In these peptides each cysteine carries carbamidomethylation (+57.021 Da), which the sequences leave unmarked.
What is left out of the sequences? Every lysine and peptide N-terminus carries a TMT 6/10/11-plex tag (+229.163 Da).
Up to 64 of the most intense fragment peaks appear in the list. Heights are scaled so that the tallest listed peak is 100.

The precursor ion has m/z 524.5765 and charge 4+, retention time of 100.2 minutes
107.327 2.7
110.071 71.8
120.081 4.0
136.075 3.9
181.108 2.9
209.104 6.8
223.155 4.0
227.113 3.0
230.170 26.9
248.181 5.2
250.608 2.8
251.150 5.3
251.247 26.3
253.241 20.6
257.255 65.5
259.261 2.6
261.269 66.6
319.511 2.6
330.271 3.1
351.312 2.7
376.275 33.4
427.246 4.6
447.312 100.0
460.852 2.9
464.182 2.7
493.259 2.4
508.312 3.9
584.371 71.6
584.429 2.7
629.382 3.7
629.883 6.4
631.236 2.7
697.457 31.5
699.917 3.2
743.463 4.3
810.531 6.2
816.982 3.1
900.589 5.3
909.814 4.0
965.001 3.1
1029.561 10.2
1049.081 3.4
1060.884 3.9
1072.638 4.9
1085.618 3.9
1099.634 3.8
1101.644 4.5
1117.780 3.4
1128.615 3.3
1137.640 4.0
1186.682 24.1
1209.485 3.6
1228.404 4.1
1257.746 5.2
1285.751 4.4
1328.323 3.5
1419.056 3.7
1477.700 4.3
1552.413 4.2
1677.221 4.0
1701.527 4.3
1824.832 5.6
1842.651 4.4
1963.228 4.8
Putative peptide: VKVDN[Deamidated]GNVIIHAK (prob. 0.98)
Formula: C86[13C]12H166N21[15N]3O25
Theoretical neutral mass: 2094.2770 Da
Error: -0.0 ppm
Explained intensity: 55%
Backbone bonds with an ion: 9 of 12
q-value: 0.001
Measured neutral mass: 2094.277 Da
Residues the ladder does not order: V1-D4
Peak labels: 110.071 is H immonium, 181.108 is internal-HA-CO, 209.104 is internal-HA, 223.155 is internal-IH-CO, 230.170 is whole tag, 251.150 is internal-IH, 376.275 is y(1), 447.312 is y(2), 508.312 is b(5)^2, 584.371 is y(3), 697.457 is y(4), 699.917 is b(9)^2, 810.531 is y(5), 900.589 is b(4), 1072.638 is b(6), 1186.682 is b(7), 1257.746 is a(8), 1285.751 is b(8)

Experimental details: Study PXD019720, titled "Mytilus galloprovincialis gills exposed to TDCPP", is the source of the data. The biological material was derived from Mytilus galloprovincialis. Sample details: run type: fraction series; material: gills; mixed conditions: control, solvent control (acetone) and TDCPP 10 µg/L at 7 and 28 days; extract: high pH reversed-phase peptide fraction; fraction: fraction 6. The peptides come from proteins digested with trypsin. Acquisition instrument: LTQ Orbitrap Elite.